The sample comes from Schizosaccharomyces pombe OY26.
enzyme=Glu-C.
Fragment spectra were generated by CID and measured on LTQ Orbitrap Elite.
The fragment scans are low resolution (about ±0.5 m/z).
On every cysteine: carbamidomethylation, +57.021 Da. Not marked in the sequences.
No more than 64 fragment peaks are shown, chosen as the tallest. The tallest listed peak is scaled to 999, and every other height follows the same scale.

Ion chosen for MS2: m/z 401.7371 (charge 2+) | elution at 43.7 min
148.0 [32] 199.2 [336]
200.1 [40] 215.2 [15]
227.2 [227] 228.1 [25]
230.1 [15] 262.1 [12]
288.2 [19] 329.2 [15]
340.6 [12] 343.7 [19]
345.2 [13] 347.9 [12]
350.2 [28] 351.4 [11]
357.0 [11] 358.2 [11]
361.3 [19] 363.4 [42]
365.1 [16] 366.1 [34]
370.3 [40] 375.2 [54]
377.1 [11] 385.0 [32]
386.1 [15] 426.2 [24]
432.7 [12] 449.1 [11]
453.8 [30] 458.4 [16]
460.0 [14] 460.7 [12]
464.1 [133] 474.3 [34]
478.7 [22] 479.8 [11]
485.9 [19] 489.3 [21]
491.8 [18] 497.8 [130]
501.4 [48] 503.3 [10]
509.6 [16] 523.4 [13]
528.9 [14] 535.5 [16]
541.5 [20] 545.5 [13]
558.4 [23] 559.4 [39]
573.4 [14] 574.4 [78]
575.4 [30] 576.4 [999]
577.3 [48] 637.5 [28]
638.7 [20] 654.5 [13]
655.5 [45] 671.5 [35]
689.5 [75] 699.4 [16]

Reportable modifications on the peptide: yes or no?
None to report.

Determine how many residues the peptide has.
The peptide has 7 residues.

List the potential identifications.
LLSKVNE - very strong

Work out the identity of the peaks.
148.0 y1; 489.3 y4; 576.4 y5; 689.5 y6; 227.2 b2; 541.5 b5; 655.5 b6; 558.4 y5-H2O; 559.4 y5-NH3; 671.5 y6-H2O; 637.5 b6-H2O; 199.2 a2; 577.3 y5 13C

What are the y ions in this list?
y1, y4, y5 and y6.

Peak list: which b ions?
b2, b5 and b6.

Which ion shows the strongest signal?
m/z 576.4 represents y5, namely the last 5 residues (SKVNE), charge 1+.